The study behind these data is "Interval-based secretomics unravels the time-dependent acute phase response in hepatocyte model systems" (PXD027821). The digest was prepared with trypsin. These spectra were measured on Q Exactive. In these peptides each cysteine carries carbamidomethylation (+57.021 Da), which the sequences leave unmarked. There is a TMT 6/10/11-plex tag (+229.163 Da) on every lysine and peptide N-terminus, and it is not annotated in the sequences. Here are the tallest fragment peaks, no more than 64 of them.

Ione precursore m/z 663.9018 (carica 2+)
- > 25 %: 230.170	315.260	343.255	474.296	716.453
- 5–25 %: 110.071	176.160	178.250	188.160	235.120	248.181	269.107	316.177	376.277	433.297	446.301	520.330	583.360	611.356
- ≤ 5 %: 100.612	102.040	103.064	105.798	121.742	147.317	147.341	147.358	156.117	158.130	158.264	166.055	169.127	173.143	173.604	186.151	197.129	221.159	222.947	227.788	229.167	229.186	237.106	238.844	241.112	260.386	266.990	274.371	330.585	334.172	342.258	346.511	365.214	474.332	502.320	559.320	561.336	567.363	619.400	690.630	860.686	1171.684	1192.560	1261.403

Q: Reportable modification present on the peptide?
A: None.

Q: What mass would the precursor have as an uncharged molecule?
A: Result 1325.789 Da; calc: (m/z − 1.00728) × 2.

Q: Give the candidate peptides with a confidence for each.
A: IMHPVSGK
Confidence in the match: firm, 99%

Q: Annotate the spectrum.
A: 110.071 is imm H, 197.129 is internal PV, 230.170 is whole tag, 235.120 is internal HP, 241.112 is internal MH-28, 269.107 is internal MH, 315.260 is a1, 343.255 is b1, 376.277 is y1, 433.297 is y2, 446.301 is a2, 474.296 is b2, 502.320 is y3-18, 520.330 is y3, 583.360 is a3, 611.356 is b3, 619.400 is y4, 716.453 is y5